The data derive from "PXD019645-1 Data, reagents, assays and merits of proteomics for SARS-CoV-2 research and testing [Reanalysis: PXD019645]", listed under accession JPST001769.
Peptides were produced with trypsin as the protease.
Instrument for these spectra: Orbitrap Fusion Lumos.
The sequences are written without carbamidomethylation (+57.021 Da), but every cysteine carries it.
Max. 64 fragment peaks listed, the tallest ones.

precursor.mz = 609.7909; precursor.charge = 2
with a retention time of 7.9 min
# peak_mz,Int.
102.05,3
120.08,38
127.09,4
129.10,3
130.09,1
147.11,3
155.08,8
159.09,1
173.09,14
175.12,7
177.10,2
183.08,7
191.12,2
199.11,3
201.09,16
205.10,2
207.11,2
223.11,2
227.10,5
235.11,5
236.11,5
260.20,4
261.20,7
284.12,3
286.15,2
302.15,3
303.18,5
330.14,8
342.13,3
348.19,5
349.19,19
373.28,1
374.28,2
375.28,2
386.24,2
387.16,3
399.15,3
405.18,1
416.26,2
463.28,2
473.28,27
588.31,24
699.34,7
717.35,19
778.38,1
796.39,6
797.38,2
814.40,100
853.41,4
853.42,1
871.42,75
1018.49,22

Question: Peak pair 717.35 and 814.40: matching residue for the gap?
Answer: Gap 97.05: proline (P), residue mass 97.05.

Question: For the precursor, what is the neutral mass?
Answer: The m/z less the proton mass (1.00728), all multiplied by 2, is 1217.567 Da.

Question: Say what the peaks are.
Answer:
  175.12 y1+
  303.18 y2+
  416.26 y3+
  473.28 y4+
  588.31 y5+
  717.35 y6+
  814.40 y7+
  871.42 y8+
  1018.49 y9+
  201.09 b2+
  405.18 b4+
  286.15 y2-NH3+
  699.34 y6-H2O+
  796.39 y7-H2O+
  797.38 y7-NH3+
  853.42 y8-H2O+
  183.08 b2-H2O+
  330.14 b3-H2O+
  387.16 b4-H2O+
  102.05 a1+
  173.09 a2+
  127.09 GP-CO internal
  155.08 GP internal
  177.10 FG-CO internal
  199.11 PE-CO internal
  205.10 FG internal
  227.10 PE internal
  284.12 GPE internal
  302.15 FGP internal
  342.13 PED internal
  399.15 GPED internal
  120.08 imm F

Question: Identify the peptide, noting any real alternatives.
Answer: EAFGPEDGLQR
Certainty: secure, 99%
Close rivals: none

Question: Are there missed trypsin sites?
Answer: None present.

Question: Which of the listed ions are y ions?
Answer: y1, y2, y3, y4, y5, y6, y7, y8 and y9.

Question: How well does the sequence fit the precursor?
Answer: -0.3 ppm, based on a calculated m/z of 609.7911.